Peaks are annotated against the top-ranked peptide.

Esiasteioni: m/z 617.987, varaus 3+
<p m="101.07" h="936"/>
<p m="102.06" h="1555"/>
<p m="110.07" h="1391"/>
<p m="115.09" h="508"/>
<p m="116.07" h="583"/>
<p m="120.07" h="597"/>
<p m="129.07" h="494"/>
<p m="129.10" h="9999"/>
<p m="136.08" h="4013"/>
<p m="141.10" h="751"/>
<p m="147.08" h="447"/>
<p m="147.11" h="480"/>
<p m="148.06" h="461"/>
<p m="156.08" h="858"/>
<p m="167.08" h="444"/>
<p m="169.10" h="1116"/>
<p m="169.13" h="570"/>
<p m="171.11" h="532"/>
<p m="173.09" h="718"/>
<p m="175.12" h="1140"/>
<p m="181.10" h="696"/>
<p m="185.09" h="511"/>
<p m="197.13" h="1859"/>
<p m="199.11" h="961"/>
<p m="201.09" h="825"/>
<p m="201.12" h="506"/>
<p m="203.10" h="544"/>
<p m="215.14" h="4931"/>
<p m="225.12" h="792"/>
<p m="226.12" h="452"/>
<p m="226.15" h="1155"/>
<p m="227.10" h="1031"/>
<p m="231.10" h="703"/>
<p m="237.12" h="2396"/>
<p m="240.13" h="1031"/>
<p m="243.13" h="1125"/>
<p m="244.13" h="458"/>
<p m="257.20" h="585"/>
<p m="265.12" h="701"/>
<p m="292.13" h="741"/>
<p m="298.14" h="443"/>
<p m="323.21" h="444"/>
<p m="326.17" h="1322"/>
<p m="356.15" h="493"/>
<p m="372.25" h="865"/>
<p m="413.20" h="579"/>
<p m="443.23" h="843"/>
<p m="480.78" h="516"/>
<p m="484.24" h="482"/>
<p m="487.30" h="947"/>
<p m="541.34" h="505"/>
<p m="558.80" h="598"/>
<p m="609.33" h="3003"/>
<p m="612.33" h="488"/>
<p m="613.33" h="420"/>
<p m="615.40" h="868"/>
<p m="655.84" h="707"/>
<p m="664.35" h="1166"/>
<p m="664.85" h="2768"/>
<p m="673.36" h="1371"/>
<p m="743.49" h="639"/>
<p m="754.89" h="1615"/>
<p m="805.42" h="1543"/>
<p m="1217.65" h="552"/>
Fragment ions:
101.07 → immonium Q
102.06 → a1
136.08 → immonium Y
175.12 → y1
203.10 → int TE-CO
215.14 → a2
225.12 → b2-H2O
231.10 → int TE
237.12 → int TY-CO
243.13 → b2
244.13 → int DK
257.20 → int KK
265.12 → int TY
292.13 → int YQ
326.17 → b3-H2O
372.25 → y6 2+
487.30 → y4
558.80 → y9 2+
609.33 → y10 2+
615.40 → y5
664.35 → y11-H2O 2+
664.85 → y11-NH3 2+
673.36 → y11 2+
743.49 → y6
754.89 → y12 2+
805.42 → y13 2+
1217.65 → y10
Candidates, best first:
1. ELTYQTEEDKKNVVR (near certain, 99%)
PTMs: none
Explained intensity: 52%
Bond coverage: 9 of 14
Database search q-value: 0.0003
Order not fixed by the main ion series: E1-L2, E7-D9, N12-V14

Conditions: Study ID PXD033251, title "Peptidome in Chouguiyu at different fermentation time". The biological source of the sample is Siniperca chuatsi. No protease was added before measurement. How were the spectra acquired? On Q Exactive HF, using HCD.